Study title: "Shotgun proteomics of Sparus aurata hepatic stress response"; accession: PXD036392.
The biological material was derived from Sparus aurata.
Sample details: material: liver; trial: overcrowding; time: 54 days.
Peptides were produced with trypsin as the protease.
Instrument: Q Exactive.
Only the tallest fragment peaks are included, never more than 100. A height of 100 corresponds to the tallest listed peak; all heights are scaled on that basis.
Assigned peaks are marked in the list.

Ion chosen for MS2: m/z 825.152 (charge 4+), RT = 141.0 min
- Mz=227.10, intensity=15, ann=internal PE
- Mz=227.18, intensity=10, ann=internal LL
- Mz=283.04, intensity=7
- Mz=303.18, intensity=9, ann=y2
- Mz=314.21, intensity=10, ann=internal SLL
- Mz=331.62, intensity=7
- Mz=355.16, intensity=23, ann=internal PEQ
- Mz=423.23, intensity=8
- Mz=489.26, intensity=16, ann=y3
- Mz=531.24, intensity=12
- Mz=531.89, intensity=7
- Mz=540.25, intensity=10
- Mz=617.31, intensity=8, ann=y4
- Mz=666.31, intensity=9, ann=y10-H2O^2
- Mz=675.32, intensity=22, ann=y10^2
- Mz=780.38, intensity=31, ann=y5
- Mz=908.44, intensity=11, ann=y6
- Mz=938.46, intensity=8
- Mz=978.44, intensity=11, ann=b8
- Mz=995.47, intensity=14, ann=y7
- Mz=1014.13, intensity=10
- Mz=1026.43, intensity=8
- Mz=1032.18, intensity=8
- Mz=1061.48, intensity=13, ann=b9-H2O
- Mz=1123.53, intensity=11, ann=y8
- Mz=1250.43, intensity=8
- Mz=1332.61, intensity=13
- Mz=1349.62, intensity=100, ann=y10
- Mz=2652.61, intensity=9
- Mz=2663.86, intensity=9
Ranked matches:
1) VTMNQQEFTLSAGDSLLIPEQSQYQWQR [fairly high, 90%]
Molecular formula: C144H221N39O48S
Monoisotopic mass: 3296.5772 Da
Explained intensity: 71%
Bonds covered: 9 of 27
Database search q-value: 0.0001
Taxon: Sparus aurata
Neutral mass: 3296.579 Da
Order taken from the database: V1-F8, T9-I18, P19-E20, Q27-R28